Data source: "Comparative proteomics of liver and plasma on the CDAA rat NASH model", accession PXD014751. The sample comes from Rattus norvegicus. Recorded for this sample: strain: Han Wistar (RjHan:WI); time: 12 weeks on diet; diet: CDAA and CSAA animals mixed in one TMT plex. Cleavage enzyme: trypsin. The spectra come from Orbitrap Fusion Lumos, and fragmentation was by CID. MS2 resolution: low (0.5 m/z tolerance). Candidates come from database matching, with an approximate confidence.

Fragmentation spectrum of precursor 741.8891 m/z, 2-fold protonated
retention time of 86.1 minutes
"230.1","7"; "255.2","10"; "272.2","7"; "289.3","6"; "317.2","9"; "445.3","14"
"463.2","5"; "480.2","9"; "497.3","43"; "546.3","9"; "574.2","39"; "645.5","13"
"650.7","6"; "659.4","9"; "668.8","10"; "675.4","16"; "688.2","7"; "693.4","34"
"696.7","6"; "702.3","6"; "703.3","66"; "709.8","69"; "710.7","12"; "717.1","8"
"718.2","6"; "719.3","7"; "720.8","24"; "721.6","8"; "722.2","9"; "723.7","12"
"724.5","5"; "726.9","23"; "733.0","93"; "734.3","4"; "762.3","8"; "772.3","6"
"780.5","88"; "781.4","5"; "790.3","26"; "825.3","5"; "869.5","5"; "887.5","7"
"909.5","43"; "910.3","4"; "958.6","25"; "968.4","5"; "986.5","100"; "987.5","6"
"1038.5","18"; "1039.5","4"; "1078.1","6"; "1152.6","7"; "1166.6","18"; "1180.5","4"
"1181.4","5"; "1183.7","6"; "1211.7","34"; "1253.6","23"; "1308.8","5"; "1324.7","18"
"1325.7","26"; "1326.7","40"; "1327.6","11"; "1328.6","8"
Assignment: (+229.16)-SQEESPVPQPR - 99%
PTMs: a TMT 6/10/11-plex tag on the N-terminus | Elemental formula: C60[13C]4H104N17[15N]O22 | Mass error: -2.7 ppm
Fragment matches: 255.2 is y2-NH3 | 272.2 is y2 | 289.3 is a1 | 317.2 is b1 | 445.3 is b2 | 480.2 is y4-NH3 | 497.3 is y4 | 546.3 is a3 | 574.2 is b3 | 675.4 is a4 | 693.4 is y6 | 703.3 is b4 | 733.0 is precursor-H2O++ | 772.3 is b5-H2O | 780.5 is y7 | 781.4 is y7 iso1 | 790.3 is b5 | 869.5 is b6-H2O | 887.5 is b6 | 909.5 is y8 | 910.3 is y8 iso1 | 968.4 is b7-H2O | 986.5 is b7 | 987.5 is b7 iso1 | 1038.5 is y9 | 1039.5 is y9 iso1 | 1166.6 is y10 | 1183.7 is a9 | 1211.7 is b9 | 1308.8 is b10